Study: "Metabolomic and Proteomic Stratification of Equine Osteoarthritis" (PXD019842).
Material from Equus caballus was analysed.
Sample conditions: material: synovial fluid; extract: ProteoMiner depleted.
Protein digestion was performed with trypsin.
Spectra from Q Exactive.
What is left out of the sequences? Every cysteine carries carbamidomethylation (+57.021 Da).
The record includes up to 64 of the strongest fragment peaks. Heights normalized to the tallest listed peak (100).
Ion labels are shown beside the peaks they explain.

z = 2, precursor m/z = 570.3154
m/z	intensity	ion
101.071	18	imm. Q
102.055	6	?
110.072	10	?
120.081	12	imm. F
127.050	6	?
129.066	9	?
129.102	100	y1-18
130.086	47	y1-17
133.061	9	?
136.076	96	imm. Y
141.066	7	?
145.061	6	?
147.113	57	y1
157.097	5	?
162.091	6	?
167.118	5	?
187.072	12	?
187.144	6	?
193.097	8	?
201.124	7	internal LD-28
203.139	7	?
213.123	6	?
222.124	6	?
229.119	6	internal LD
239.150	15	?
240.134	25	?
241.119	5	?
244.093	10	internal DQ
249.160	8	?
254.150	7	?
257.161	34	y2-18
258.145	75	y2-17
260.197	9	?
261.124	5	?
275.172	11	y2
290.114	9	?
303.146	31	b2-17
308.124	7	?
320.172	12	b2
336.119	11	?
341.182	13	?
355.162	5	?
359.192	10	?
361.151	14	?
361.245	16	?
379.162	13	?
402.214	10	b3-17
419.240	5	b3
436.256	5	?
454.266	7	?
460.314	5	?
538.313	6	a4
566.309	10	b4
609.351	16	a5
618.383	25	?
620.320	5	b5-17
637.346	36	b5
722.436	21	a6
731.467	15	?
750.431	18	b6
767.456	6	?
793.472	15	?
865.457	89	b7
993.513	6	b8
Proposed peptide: YRVFALDQK [very strong]
Modifications: none; Calculated mass: 1138.6135 Da; Bond coverage: 7 of 8; From protein: C4a anaphylatoxin (LOC100059239, A0A9L0R7H5); Location: 158-166; Species: Equus caballus; Measured neutral mass: 1138.616 Da